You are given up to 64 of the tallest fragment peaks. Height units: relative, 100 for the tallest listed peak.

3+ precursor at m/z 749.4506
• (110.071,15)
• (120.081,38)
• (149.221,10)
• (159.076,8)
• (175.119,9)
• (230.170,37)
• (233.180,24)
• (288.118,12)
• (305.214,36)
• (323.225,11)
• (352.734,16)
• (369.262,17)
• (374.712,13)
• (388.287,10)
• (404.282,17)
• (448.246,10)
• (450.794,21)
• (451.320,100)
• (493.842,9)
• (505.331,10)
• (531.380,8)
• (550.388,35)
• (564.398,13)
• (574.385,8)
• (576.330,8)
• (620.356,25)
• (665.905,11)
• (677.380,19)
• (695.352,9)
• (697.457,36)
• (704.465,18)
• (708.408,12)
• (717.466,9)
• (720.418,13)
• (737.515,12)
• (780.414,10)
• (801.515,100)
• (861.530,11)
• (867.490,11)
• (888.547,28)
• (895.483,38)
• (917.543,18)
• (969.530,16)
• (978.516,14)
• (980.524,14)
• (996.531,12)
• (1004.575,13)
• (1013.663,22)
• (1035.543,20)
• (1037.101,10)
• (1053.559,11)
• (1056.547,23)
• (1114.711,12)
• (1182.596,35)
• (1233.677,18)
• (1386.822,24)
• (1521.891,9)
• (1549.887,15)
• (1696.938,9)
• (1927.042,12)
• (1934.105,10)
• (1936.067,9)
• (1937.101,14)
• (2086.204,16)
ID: [+304.2071]-K[+304.2071]YITQSGYFVK[+304.2071] 99%
Mods: a TMTpro tag on the N-terminus, a TMTpro tag on K1 and a TMTpro tag on K11
Chemical formula: C88[13C]21H171N17[15N]6O26
Calculated mass: 2245.3292 Da
Bonds covered: 10 of 10
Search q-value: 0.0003
Stretches of unproven order: none
Peak labels:
- 451.32: y1
- 550.39: y2
- 697.46: y3
- 917.54: y5
- 1004.58: y6
- 1233.68: y8
- 737.52: b1
- 369.26: b1²⁺
- 450.79: b2²⁺
- 1013.66: b3
- 1114.71: b4
- 1386.82: b7
- 1549.89: b8
- 1521.89: a8
- 120.08: imm F
- 305.21: tag ion

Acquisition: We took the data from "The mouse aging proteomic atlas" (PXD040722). Derived from Mus musculus. Sample conditions: strain: C57BL/6J; genotype: wild type; mixed in run: ages 6, 15, 24 and 30 months. The peptides come from proteins digested with trypsin. These spectra were measured on Orbitrap Fusion Lumos.